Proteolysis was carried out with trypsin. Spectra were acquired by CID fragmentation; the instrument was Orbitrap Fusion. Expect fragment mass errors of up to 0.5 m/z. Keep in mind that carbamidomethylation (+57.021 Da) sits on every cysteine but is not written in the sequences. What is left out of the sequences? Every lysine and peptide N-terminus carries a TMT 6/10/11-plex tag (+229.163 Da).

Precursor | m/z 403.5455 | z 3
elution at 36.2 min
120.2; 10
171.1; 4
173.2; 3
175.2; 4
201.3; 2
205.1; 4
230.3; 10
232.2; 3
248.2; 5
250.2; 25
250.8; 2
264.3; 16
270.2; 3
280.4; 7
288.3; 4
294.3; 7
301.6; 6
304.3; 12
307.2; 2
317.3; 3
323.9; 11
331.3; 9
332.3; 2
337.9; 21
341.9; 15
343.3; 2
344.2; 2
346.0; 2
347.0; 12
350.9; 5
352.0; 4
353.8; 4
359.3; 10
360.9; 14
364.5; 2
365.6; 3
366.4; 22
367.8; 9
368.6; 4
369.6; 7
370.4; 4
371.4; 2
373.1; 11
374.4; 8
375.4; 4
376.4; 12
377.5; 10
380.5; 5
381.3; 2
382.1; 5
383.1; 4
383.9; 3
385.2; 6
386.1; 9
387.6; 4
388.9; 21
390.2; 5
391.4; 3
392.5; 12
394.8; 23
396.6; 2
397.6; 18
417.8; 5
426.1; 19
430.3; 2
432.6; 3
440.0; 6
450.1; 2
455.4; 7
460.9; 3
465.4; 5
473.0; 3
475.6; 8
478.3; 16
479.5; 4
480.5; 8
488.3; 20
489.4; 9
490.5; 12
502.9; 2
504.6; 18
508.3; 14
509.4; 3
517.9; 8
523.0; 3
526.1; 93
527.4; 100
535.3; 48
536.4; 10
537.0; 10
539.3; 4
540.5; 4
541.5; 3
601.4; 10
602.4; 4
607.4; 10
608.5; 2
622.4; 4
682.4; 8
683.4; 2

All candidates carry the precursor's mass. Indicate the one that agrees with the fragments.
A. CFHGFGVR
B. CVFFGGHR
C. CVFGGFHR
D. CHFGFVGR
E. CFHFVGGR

Candidate D, CHFGFVGR.

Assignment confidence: near certain, 99%
Fragment assignments:
- y1, 175.2
- y2, 232.2
- y3, 331.3
- y4, 478.3
- y5, 535.3
- y6, 682.4
- y6^2, 341.9
- b1, 390.2
- b2, 527.4
- b2^2, 264.3
- b3^2, 337.9
- b4^2, 366.4
- imm. F, 120.2
- y4 13C, 479.5
- y5 13C, 536.4
- y6 13C, 683.4